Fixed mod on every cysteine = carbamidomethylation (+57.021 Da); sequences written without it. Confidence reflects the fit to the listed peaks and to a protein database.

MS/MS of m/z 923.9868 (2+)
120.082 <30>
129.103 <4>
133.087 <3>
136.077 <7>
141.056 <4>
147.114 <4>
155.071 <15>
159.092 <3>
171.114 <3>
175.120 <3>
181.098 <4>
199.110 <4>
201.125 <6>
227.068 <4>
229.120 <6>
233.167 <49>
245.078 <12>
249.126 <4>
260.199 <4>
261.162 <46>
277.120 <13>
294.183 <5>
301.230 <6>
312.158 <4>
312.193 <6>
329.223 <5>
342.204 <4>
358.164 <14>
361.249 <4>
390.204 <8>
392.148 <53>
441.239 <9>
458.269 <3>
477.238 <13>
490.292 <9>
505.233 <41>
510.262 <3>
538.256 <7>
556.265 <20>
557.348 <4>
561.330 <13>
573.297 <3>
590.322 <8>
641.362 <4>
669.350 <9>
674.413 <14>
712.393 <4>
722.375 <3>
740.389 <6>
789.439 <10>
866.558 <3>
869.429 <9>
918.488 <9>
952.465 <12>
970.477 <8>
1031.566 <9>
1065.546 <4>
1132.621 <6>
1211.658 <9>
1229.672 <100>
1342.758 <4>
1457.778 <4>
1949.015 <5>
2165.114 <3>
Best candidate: IFEDIPTLEDLAETLK (0.99)
Mods: none | Precursor error: -1.1 ppm | Intensity explained: 80% | Bond coverage: 14 of 15 | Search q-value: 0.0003 | Source protein: Gamma-interferon-inducible protein 16 (IFI16, Q16666) | Organism: Homo sapiens | Measured neutral mass: 1845.959 Da
Annotation: {"120.082": "imm. F", "129.103": "y1-H2O+", "147.114": "y1+", "171.114": "internal-PT-CO", "181.098": "internal-PT-H2O", "199.110": "internal-PT", "201.125": "internal-DI-CO", "227.068": "internal-ED-H2O", "229.120": "internal-DI", "233.167": "a2+", "245.078": "internal-ED", "249.126": "internal-FE-CO", "260.199": "y2+", "261.162": "b2+", "277.120": "internal-FE", "294.183": "internal-IPT-H2O", "312.193": "internal-IPT", "358.164": "internal-EDI", "361.249": "y3+", "390.204": "b3+", "392.148": "internal-FED", "441.239": "internal-PTLE", "477.238": "a4+", "490.292": "y4+", "505.233": "b4+", "556.265": "internal-PTLED", "561.330": "y5+", "669.350": "internal-PTLEDL", "674.413": "y6+", "789.439": "y7+", "918.488": "y8+", "1031.566": "y9+", "1132.621": "y10+", "1211.658": "y11-H2O+", "1229.672": "y11+", "1342.758": "y12+", "1457.778": "y13+"}

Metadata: The sample material stems from Homo sapiens. Enzymatic digestion was performed using trypsin. The instrument in this experiment was Q Exactive. The peak lists were processed by MaxQuant, which moves fragments of known charge to their 1+ m/z.